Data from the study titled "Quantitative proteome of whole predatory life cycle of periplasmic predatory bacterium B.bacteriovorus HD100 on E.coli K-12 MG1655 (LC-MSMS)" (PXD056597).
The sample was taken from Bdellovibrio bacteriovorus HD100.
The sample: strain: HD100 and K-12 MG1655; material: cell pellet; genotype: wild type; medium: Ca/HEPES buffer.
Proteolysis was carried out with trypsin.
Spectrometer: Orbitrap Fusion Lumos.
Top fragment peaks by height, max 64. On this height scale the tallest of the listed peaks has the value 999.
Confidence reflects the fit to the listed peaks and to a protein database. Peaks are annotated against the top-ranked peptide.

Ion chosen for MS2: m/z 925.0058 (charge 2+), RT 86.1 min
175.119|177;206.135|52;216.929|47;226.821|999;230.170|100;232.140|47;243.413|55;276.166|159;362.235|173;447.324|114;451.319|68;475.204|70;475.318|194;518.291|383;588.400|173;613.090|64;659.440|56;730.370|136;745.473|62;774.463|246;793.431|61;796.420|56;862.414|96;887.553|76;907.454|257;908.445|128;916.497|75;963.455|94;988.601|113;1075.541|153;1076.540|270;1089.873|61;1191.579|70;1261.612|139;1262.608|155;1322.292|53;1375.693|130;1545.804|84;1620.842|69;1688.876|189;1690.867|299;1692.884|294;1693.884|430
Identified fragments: 175.119 y1, 276.166 y2, 362.235 b1, 447.324 a2, 475.318 b2, 518.291 y4, 588.400 b3, 659.440 b4, 730.370 y6, 774.463 b5, 887.553 b6, 916.497 parent-NH3++, 988.601 b7, 1075.541 y9, 1261.612 y11, 1262.608 y11 iso1
Match: (+304.21)-GLIADITMPDLETR
Reliability: 0.99
PTMs: a TMTpro tag on the N-terminus; Precursor error: -0.9 ppm; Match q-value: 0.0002; Order not shown by the fragments: P9-D10, L11-E12